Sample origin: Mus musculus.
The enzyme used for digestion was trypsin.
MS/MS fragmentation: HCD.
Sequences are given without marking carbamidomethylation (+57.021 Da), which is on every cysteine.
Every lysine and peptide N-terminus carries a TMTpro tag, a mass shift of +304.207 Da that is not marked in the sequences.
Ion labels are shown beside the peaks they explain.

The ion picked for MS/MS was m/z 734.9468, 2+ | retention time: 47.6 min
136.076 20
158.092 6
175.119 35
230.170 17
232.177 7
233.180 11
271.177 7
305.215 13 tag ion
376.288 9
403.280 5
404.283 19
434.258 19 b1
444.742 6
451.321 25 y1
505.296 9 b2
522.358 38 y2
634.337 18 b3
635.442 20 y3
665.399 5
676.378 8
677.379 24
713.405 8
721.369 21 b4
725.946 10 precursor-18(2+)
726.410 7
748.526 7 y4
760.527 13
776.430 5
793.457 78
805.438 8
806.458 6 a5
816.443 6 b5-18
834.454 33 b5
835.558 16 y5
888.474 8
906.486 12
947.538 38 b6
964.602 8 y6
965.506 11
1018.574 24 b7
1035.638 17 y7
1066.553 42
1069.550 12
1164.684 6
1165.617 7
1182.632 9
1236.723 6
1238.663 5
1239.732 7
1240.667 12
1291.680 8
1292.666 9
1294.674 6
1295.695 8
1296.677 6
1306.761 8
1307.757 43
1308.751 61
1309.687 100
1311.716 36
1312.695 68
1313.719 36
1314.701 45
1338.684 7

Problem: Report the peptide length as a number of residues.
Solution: Peptide length = 8 residues.

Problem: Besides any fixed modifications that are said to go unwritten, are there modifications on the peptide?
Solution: No.

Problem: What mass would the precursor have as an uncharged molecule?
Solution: The neutral mass is 1467.879 Da, from (m/z − 1.00728) × 2.

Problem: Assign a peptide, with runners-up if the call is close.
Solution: EAESLIAK
Match confidence: near certain, 99%
Close rivals: nothing close
Further peaks fit a co-eluting peptide: VTGDQTYLLR (2+), giving y1 (175.119), y5 (665.399), b4 (677.379), y6 (793.457), b5 (805.438), b6 (906.486), y8 (965.506), y9 (1066.553), b7 (1069.550), b8 (1182.632)